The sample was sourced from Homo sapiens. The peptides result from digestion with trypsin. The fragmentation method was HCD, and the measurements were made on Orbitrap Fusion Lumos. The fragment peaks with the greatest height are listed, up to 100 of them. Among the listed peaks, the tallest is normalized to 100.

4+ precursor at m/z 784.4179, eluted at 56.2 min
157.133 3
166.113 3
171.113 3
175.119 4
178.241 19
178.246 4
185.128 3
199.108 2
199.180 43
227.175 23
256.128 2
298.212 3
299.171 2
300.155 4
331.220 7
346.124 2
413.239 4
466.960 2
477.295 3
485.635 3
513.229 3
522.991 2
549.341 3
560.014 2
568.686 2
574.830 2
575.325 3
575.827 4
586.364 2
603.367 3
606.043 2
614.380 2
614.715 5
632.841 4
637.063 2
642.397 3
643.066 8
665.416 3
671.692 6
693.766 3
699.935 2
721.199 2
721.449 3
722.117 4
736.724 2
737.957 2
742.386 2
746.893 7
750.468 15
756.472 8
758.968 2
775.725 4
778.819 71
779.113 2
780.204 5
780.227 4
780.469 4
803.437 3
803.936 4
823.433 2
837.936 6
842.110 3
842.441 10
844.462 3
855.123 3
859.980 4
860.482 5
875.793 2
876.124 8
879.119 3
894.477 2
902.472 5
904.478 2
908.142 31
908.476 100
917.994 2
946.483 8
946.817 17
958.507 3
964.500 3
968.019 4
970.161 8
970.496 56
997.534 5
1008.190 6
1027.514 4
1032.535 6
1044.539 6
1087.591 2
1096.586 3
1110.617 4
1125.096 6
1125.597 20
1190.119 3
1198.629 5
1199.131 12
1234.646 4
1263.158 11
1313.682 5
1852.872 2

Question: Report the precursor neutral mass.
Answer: The m/z less the proton mass (1.00728), all multiplied by 4, is 3133.642 Da.

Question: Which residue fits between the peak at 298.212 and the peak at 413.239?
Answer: The interval measures 115.027 and matches aspartate (D), residue mass 115.027.

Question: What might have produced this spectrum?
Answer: LLADPTGAFGKETDLLLDDSLVSIFGN[Deamidated]RR
Est. probability: 95%

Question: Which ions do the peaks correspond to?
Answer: y2++ (166.113), y1 (175.119), a2 (199.180), b2 (227.175), int PTG (256.128), b3 (298.212), int LAD (300.155), y2 (331.220), int ETD (346.124), b4 (413.239), y10++ (575.325), y11++ (632.841), y13++ (746.893), y14++ (803.437), y14++ isotope (803.936), y23+++ (842.110), y15++ (859.980), y15++ isotope (860.482), y24+++ (875.793), y25+++ (908.142), y16-H2O++ (908.476), y26+++ (946.483), y26+++ isotope (946.817), y17++ (968.019), y27+++ (970.161), y18++ (1032.535), y19-H2O++ (1087.591), y19++ (1096.586), y20++ (1125.096), y21-NH3++ (1190.119), y21++ (1198.629), y21++ isotope (1199.131), b24-NH3++ (1234.646)